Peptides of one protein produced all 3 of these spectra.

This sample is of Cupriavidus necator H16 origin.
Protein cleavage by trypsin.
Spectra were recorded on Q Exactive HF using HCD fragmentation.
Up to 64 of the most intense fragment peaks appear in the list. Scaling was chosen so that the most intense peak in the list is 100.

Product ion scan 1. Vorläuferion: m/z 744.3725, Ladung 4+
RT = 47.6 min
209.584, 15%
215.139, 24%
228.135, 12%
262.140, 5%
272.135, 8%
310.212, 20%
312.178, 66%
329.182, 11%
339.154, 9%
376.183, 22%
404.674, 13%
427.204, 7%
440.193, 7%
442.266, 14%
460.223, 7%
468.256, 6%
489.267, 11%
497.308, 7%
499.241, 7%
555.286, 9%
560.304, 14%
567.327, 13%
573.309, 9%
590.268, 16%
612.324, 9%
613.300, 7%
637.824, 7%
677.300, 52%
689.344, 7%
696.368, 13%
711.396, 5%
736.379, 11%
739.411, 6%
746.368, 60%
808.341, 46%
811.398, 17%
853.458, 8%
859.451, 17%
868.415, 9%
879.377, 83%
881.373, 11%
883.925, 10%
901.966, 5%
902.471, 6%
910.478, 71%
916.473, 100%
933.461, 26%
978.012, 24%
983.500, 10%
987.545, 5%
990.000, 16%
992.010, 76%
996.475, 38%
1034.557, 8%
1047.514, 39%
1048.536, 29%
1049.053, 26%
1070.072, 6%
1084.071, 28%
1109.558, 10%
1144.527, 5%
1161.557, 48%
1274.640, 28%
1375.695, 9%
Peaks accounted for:
mz,ion
312.178,y2
427.204,y3
590.268,y4
677.300,y5
339.154,y5^2
808.341,y6
404.674,y6^2
879.377,y7
440.193,y7^2
883.925,y14^2
933.461,y15^2
990.000,y16^2
272.135,b2
468.256,b4
567.327,b5
696.368,b6
811.398,b7
868.415,b8
996.475,b9
1109.558,b10
555.286,b10^2
739.411,b13^2
853.458,b15^2
910.478,b16^2
992.010,b17^2
1084.071,b19^2
1274.640,b22^2
901.966,b16-17^2
983.500,b17-17^2
499.241,internal RPMN
902.471,b16-17^2 13C
Peptide: DRPVVEDGQIVIRPMNYLAMSYDHR
Probability: 99%
Probable co-eluting peptide: ITLNMGLGEAINDK (2+), giving b2 215.139, y2 262.140, y3 376.183, b4 442.266, y4 489.267, y5 560.304, b5 573.309, y6 689.344, y7 746.368, y8 859.451, y9 916.473, y10 1047.514, y11 1161.557, y13 1375.695

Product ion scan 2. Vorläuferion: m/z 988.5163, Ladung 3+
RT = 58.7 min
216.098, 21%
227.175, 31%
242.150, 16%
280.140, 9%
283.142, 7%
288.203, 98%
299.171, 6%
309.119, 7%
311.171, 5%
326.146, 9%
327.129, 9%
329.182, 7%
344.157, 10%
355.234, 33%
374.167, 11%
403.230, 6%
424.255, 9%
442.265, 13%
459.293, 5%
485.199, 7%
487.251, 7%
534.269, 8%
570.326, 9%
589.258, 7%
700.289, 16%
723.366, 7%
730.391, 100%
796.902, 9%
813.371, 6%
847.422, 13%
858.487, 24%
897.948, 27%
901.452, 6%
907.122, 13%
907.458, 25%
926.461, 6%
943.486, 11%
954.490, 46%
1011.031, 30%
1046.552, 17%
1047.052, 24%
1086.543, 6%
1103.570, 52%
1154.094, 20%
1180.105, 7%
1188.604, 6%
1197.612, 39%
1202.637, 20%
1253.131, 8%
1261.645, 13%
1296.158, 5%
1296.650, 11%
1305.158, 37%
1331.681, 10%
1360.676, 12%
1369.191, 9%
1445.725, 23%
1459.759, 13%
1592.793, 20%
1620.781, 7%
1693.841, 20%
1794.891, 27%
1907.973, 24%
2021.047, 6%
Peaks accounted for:
mz,ion
288.203,y2
403.230,y3
534.269,y4
730.391,y6
858.487,y7
1103.570,y9
1202.637,y10
1331.681,y11
1445.725,y12
723.366,y12^2
1592.793,y13
796.902,y13^2
1693.841,y14
847.422,y14^2
1794.891,y15
897.948,y15^2
1907.973,y16
954.490,y16^2
2021.047,y17
1011.031,y17^2
1046.552,y18^2
1154.094,y20^2
1197.612,y21^2
1261.645,y22^2
1305.158,y23^2
1369.191,y24^2
227.175,b2
355.234,b3
442.265,b4
570.326,b5
943.486,b9
1086.543,y9-17
1188.604,y21-18^2
1253.131,y22-17^2
1296.158,y23-18^2
1296.650,y23-17^2
1360.676,y24-17^2
424.255,b4-18
926.461,b9-17
216.098,internal QS
242.150,internal LQ
299.171,internal NAI
311.171,internal LQS-18
326.146,internal QSQ-18
329.182,internal LQS
344.157,internal QSQ
374.167,internal STNA
1047.052,y18^2 13C
Peptide: LLQSQSTNAILTTFNEVNMKPVMDLR
Probability: 99%

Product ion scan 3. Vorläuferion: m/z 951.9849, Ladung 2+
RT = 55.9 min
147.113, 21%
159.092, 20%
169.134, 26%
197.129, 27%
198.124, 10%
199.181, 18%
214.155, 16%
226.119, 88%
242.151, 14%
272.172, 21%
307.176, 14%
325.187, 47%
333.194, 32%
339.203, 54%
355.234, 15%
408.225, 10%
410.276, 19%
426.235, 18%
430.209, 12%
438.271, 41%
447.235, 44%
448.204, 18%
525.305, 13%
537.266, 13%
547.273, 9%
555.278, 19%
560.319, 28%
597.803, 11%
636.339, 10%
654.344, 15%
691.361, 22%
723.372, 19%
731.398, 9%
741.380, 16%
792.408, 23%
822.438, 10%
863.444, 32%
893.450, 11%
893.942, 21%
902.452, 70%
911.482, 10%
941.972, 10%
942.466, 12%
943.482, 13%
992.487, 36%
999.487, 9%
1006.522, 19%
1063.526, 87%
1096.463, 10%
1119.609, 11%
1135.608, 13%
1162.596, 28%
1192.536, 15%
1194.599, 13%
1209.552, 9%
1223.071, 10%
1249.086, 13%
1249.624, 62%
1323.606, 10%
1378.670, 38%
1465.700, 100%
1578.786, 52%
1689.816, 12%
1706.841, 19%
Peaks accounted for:
mz,ion
147.113,y1
333.194,y2
447.235,y3
560.319,y4
691.361,y5
792.408,y6
863.444,y7
992.487,y8
1063.526,y9
1162.596,y10
1249.624,y11
1378.670,y12
1465.700,y13
1578.786,y14
1706.841,y15
902.452,y16^2
197.129,b2
325.187,b3
438.271,b4
525.305,b5
654.344,b6
741.380,b7
911.482,b9
430.209,y3-17
1689.816,y15-17
893.450,y16-18^2
893.942,y16-17^2
307.176,b3-18
636.339,b6-18
723.372,b7-18
822.438,b8-18
1194.599,b12-18
169.134,a2
410.276,a4
198.124,internal PQ-28
214.155,internal QL-28
226.119,internal PQ
242.151,internal QL
339.203,internal PQL
426.235,internal PQLS
555.278,internal PQLSE
159.092,imm. W
Peptide: VPQLSESVAEATMLNWK
Probability: 99%

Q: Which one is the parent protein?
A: Dihydrolipoyllysine-residue succinyltransferase component of 2-oxoglutarate dehydrogenase complex (sucB, P52993).

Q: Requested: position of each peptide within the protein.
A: VPQLSESVAEATMLNWK (8-24), LLQSQSTNAILTTFNEVNMKPVMDLR (203-228), DRPVVEDGQIVIRPMNYLAMSYDHR (364-388).

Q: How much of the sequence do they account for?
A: Sequence coverage is 16% (68 of 416 residues).